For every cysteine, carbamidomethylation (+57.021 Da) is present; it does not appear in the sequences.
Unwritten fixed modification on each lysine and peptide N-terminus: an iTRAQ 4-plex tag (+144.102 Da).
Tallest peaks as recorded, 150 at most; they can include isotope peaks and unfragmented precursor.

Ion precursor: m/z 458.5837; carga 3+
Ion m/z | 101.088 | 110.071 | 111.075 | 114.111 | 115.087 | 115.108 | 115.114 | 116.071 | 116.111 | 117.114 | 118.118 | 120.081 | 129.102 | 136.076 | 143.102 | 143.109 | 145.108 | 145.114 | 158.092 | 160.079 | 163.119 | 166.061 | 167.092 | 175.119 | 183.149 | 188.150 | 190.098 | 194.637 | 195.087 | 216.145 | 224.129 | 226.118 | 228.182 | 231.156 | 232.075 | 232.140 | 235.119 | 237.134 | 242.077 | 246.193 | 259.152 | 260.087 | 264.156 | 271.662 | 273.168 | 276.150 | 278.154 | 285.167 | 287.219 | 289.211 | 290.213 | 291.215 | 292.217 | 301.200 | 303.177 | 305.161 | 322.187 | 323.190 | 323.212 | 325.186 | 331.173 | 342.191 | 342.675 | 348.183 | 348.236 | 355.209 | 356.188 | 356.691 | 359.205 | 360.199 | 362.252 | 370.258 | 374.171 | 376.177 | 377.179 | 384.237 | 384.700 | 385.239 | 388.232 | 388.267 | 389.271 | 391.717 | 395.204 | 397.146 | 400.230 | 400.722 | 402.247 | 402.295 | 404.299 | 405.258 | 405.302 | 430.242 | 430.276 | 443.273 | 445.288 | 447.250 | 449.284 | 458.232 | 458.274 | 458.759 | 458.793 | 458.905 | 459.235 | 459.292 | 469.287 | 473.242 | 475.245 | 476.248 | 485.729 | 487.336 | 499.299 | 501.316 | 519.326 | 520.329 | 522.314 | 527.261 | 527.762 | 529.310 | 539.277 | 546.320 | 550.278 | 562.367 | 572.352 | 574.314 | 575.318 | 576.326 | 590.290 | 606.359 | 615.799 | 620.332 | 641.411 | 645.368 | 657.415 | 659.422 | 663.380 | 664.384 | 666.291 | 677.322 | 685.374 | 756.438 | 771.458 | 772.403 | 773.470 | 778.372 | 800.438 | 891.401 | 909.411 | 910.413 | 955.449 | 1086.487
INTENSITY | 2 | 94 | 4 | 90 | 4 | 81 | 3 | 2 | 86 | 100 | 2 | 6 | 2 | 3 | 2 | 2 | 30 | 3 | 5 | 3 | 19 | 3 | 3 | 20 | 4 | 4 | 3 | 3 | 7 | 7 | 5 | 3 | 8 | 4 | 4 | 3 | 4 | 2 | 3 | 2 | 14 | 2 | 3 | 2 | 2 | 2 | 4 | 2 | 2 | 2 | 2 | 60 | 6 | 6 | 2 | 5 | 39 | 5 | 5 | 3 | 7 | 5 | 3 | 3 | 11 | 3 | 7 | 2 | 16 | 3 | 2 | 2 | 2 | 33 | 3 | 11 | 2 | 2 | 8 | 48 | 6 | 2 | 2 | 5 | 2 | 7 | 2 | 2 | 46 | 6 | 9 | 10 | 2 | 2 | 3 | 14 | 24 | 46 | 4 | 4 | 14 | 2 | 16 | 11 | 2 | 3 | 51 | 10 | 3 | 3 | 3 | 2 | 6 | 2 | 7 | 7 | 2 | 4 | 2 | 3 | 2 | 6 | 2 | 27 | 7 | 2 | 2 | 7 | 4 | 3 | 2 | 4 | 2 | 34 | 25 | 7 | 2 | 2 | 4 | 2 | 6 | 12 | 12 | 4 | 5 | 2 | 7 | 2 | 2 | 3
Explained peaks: y1 at 291.215; y2 at 404.299; y3 at 519.326; y4 at 606.359; y5 at 663.380; y6 at 800.438; y6²⁺ at 400.722; b1 at 216.145; b2 at 376.177; b3 at 475.245; b4 at 574.314; b5²⁺ at 356.188; b6²⁺ at 384.700; b8²⁺ at 485.729; y3-H2O at 501.316; y5-H2O at 645.368; y6-H2O²⁺ at 391.717; a1 at 188.150; a2 at 348.183; a3 at 447.250; a4 at 546.320; internal HG-CO at 167.092; internal HG at 195.087; internal VH at 237.134; internal GSD-H2O at 242.077; internal GSD at 260.087; internal HGSD at 397.146; imm. H at 110.071; cleaved tag at 145.108; reporter ion at 114.111; reporter ion at 115.108; reporter ion at 115.114; reporter ion at 116.111; reporter ion at 117.114; imm. H 13C at 111.075; reporter ion 13C at 118.118; y1 13C at 292.217; b5²⁺ 13C at 356.691; b2 13C at 377.179; y2 13C at 405.302; b3 13C at 476.248; y3 13C at 520.329; b4 13C at 575.318; b4 13C2 at 576.326; y5 13C at 664.384
Rank 1: ACVVHGSDLK
Chance of being right: 99%
PTMs: only the fixed ones; Chemical formula: C53[13C]6H100N16[15N]2O17S; Calculated mass: 1372.7377 Da; Precursor error: -6.1 ppm; Explained intensity: 57%; Backbone bonds with an ion: 9 of 9; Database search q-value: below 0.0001; Order not fixed by the main ion series: none

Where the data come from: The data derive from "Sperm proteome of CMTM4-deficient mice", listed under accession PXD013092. The sample material stems from Mus musculus. The sample: material: sperm; itraq mix: Cmtm4 knockout and wild type. Proteins were proteolysed with trypsin. The data come from Q Exactive.